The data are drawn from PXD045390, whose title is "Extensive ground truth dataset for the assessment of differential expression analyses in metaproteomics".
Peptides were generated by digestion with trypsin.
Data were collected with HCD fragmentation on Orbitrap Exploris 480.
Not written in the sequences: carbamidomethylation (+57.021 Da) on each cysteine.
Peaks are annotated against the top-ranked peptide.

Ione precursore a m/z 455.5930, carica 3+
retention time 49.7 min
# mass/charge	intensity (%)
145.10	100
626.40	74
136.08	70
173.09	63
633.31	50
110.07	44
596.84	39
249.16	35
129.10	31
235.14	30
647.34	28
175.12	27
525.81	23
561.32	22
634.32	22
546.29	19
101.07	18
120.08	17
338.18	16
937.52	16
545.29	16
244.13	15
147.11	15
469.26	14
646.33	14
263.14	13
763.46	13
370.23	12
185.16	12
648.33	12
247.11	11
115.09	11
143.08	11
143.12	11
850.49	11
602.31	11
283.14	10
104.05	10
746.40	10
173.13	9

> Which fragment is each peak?
a2 145.10
y6 626.40
b2 173.09
imm(H) 110.07
y12^2 596.84
y1 175.12
y10^2 525.81
y11^2 561.32
b12^2 546.29
y9 937.52
b3 244.13
y9^2 469.26
y7 763.46
int(AA-CO) 115.09
int(AA) 143.08
y8 850.49
b7 602.31

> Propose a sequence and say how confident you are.
TAAALSSHPVGVVR [very strong, 99%]

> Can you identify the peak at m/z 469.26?
m/z 469.26 is identified as y9^2, representing the last 9 residues (SSHPVGVVR), charge 2+.

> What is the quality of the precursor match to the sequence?
The error is 0.0 ppm relative to the theoretical m/z of 455.5930.

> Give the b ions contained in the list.
b2, b3, b7 and b12.